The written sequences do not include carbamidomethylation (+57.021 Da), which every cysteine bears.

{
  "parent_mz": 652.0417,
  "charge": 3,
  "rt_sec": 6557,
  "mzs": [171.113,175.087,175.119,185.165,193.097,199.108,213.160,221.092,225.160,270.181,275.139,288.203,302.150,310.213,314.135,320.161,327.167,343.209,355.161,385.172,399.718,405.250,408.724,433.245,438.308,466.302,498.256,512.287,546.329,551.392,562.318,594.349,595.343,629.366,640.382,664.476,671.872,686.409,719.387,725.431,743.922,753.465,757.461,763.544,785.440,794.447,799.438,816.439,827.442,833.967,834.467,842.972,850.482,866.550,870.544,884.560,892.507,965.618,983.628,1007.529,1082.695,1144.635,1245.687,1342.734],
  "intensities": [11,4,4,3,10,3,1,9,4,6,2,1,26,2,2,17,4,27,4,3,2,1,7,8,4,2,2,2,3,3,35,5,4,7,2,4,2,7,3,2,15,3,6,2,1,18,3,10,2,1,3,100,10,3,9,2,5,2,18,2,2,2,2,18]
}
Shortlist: {"GLVPTN[Deamidated]AIFITVLRDPAR": "90%"}
Theoretical neutral mass: 1953.1047 Da; Intensity explained: 53%; Cleavages seen: 8 of 17; Organism: Homo sapiens
Peak labels: 842.972 = y15²⁺ | 562.318 = y15³⁺ | 343.209 = y3 | 794.447 = y14²⁺ | 743.922 = y13²⁺ | 171.113 = b2 | 686.409 = y12²⁺ | 270.181 = b3 | 594.349 = y10²⁺ | 892.507 = y16²⁺ | 595.343 = y16³⁺ | 175.119 = y1 | 385.172 = int PTN[Deamidated]A | 185.165 = int LV-CO | 199.108 = int PT | 834.467 = y15-NH3²⁺ | 310.213 = int LVP | 314.135 = int PTN[Deamidated] | 498.256 = int PTN[Deamidated]AI | 833.967 = y15-H2O²⁺ | 213.160 = int LV | 785.440 = y14-H2O²⁺

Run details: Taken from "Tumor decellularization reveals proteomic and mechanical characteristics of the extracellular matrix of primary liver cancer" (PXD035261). The sample analysed here came from Homo sapiens. Cleavage enzyme: trypsin. Instrument = Orbitrap Fusion Lumos; fragmentation = HCD.